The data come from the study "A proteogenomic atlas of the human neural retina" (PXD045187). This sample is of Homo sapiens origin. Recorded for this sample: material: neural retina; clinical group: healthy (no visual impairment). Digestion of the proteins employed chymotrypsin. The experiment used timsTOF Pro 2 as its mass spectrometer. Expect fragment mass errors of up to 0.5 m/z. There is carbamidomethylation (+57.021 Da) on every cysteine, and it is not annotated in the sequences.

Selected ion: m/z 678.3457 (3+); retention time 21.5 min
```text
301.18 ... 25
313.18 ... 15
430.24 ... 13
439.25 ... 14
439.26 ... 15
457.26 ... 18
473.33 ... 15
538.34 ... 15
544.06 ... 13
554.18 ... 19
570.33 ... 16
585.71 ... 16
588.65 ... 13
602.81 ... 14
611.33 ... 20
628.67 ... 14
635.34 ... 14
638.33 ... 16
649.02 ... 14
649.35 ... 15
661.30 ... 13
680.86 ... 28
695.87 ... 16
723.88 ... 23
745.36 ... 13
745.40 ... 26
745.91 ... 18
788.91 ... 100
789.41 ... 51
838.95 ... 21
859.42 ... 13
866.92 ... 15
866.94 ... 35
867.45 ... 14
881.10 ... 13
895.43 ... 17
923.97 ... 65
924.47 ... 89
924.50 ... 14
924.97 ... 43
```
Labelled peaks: 473.33 is y4 | 538.34 is y9^2+ | 602.81 is y10^2+ +E | 695.87 is y12^2+ +EG | 788.91 is y14^2+ +SV | 866.94 is y16^2+ +GV | 924.47 is y17^2+ +N | 301.18 is b3 +SVN | 457.26 is b5 +GV | 895.43 is b17^2+ | 439.26 is b5-H2O | 745.36 is y13^2+ or b14^2+
Match: SVNGVSVEGEHHEKAVELL
ID confidence: 0.99
Alternative assignments: none in contention
PTMs: none
Formula: C87H141N25O31
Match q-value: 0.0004
Neutral mass: 2032.015 Da